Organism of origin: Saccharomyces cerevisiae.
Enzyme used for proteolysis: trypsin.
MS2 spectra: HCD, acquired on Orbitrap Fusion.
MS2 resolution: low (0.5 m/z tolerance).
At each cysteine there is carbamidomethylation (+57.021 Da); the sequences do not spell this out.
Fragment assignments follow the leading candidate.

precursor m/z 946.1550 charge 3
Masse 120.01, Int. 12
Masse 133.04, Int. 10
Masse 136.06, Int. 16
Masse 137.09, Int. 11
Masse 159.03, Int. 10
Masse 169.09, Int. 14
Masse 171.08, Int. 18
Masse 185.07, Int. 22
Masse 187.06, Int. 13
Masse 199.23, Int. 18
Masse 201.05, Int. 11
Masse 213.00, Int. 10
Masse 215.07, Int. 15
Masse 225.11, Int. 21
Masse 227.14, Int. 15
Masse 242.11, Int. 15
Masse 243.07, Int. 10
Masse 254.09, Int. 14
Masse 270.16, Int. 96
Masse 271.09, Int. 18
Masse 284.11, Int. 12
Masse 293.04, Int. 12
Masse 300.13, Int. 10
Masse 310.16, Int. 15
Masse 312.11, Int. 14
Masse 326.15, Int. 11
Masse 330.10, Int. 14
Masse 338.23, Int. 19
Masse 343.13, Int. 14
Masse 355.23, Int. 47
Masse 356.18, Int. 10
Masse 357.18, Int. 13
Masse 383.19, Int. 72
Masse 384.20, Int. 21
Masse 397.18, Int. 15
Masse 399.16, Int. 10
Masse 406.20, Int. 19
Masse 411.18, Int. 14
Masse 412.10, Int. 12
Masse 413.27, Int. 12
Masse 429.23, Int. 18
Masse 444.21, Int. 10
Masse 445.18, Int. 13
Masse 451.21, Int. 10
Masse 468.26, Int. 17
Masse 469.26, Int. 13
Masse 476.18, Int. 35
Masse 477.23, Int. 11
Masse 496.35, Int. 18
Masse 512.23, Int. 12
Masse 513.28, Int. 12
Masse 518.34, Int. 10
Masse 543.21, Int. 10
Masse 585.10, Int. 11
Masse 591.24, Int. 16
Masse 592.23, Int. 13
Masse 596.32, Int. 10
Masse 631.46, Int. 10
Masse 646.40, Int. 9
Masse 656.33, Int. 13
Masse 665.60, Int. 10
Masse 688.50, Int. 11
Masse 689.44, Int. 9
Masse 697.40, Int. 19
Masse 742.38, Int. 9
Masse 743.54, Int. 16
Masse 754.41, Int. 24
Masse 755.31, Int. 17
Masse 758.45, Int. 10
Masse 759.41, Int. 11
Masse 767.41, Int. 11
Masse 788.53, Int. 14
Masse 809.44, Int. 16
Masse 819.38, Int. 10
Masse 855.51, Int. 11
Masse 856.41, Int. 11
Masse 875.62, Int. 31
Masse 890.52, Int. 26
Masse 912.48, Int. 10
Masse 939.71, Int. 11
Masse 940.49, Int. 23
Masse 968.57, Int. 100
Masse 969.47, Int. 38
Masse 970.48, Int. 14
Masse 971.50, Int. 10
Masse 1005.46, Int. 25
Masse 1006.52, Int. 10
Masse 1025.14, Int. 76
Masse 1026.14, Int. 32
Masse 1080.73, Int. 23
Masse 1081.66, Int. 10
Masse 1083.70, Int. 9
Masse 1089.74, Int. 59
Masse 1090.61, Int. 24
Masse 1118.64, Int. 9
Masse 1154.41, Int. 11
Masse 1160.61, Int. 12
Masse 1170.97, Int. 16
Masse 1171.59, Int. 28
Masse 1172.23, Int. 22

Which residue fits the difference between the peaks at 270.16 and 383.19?
With a residue mass of 113.08, leucine or isoleucine (L/I) matches the gap of 113.03.

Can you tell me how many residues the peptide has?
Length: 23 residues.

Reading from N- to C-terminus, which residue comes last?
Arginine, written R.

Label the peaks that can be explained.
y1 at 185.07 | y3 at 476.18 | y4 at 591.24 | y5 at 754.41 | y6 at 890.52 | y7 at 1005.46 | y8 at 1118.64 | y13^2+ at 875.62 | y15^2+ at 968.57 | y16^2+ at 1025.14 | y17^2+ at 1089.74 | y18^2+ at 1170.97 | b2 at 171.08 | b3 at 270.16 | b4 at 383.19 | b5 at 496.35 | b7 at 788.53 | a4 at 355.23 | imm(F) at 120.01 | imm(Y) at 136.06 | b4 13C at 384.20 | y3 13C at 477.23 | y7 13C at 1006.52

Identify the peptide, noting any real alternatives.
LGVLIYELGELQDQFIDK(+8.01)YDQYR(+10.01) (0.99)

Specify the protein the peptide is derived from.
Sphingolipid long chain base-responsive protein LSP1 (LSP1, Q12230), residues 104 to 126.

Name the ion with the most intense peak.
m/z 968.57 represents y15^2+, namely the last 15 residues (GELQDQFIDKYDQYR), charge 2+.

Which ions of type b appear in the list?
b2, b3, b4, b5 and b7.